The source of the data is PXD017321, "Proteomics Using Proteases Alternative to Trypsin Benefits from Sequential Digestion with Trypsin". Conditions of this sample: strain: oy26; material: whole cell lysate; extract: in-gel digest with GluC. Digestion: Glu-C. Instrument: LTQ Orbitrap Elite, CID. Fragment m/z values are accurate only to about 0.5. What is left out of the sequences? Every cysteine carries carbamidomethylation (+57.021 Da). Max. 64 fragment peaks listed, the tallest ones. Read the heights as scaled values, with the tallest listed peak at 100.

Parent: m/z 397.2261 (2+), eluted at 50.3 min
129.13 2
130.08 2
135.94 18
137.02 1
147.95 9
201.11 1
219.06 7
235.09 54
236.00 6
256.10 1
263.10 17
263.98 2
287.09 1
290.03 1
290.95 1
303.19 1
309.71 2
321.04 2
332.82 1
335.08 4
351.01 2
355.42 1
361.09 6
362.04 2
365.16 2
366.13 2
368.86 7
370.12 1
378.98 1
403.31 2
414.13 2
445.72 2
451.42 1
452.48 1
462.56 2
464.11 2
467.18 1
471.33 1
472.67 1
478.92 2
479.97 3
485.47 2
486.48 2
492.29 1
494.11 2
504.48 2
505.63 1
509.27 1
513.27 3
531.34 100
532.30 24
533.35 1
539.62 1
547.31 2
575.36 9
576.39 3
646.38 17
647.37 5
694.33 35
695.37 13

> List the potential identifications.
VYKLAAE
Match confidence: probable, 85%
Alternatives: YVKLAAE, unlikely, 15%
The evidence is split between these peptides.

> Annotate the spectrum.
- y1-H2O, 130.08
- imm. Y, 135.94
- y1, 147.95
- y2, 219.06
- a2, 235.09
- b2, 263.10
- y4, 403.31
- y5-H2O, 513.27
- y5, 531.34
- y5 13C, 532.30
- b5, 575.36
- b5 13C, 576.39
- b6, 646.38
- b6 13C, 647.37
- y6, 694.33
- y6 13C, 695.37

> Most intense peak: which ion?
m/z 531.34 corresponds to y5, i.e. the last 5 residues (KLAAE), charge 1+.

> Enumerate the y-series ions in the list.
y1, y2, y4, y5 and y6.

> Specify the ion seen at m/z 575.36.
The annotation at m/z 575.36 is b5, which stands for the first 5 residues (VYKLA), charge 1+.